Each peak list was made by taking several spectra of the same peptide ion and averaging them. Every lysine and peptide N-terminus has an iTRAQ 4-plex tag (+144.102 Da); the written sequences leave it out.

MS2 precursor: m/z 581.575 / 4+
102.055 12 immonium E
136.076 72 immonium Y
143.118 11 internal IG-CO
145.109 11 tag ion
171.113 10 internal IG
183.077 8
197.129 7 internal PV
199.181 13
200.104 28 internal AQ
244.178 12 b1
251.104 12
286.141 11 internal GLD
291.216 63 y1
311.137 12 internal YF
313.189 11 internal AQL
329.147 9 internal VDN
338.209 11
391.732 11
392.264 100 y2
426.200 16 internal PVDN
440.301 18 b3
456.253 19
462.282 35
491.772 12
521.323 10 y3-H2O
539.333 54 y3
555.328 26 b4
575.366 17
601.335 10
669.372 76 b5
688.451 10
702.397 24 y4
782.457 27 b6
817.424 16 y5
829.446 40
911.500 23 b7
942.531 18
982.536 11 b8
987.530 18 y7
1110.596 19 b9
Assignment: VPVDNLEAQLIGLDYFTK
Chance of being right: 0.99
Monoisotopic mass: 2322.2715 Da

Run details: Biological source: Plasmodium falciparum. Peptides were fragmented with HCD.